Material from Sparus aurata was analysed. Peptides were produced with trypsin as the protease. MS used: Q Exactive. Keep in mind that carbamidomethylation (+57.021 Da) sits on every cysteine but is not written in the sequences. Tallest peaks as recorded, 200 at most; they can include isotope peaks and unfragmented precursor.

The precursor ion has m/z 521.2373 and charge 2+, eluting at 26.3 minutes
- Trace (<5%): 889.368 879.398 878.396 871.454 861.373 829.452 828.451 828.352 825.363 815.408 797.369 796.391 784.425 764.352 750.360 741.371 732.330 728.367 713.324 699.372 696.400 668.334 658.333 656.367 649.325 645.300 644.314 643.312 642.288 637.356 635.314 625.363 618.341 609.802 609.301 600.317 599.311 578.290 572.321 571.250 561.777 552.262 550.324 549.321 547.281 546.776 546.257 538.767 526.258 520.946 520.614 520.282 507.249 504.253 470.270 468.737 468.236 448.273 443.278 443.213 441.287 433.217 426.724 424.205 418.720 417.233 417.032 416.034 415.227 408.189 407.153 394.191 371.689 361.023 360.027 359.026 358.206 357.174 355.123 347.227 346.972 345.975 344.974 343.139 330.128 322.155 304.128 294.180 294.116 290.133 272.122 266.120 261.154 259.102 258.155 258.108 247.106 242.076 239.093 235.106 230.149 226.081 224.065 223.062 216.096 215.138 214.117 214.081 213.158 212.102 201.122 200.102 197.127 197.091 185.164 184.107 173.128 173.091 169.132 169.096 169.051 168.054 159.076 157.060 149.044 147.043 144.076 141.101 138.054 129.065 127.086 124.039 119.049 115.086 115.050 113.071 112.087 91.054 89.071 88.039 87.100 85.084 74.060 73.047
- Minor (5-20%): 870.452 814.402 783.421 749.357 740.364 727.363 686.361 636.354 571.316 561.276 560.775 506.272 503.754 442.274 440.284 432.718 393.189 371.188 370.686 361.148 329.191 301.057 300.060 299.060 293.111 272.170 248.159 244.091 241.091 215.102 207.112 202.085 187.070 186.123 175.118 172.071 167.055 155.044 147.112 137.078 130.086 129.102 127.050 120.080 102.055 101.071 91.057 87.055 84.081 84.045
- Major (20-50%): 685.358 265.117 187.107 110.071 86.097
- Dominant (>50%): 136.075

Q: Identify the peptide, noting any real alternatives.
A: YENELAM[Oxidation]R
Estimated probability: 0.99
Competing matches: none close

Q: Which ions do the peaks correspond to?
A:
m/z 84.05: imm E-H2O
m/z 86.10: imm L/I
m/z 87.06: imm N
m/z 87.10: imm L/I M+1
m/z 102.06: imm E
m/z 112.09: imm R-NH3
m/z 136.08: imm Y
m/z 137.08: imm Y M+1
m/z 175.12: y1
m/z 258.16: y2-CH4SO
m/z 265.12: a2
m/z 266.12: a2 M+1
m/z 293.11: b2
m/z 294.12: b2 M+1
m/z 322.16: y2
m/z 329.19: y3-CH4SO
m/z 357.17: NEL internal
m/z 393.19: y3
m/z 394.19: y3 M+1
m/z 407.15: b3
m/z 442.27: y4-CH4SO
m/z 443.28: y4-CH4SO M+1
m/z 506.27: y4
m/z 571.32: y5-CH4SO
m/z 572.32: y5-CH4SO M+1
m/z 635.31: y5
m/z 685.36: y6-CH4SO
m/z 686.36: y6-CH4SO M+1
m/z 732.33: y6-NH3
m/z 749.36: y6
m/z 750.36: y6 M+1
m/z 814.40: y7-CH4SO
m/z 815.41: y7-CH4SO M+1
m/z 861.37: y7-NH3
m/z 878.40: y7
m/z 879.40: y7 M+1

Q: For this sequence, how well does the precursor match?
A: Computed m/z 521.2371, giving +0.3 ppm error.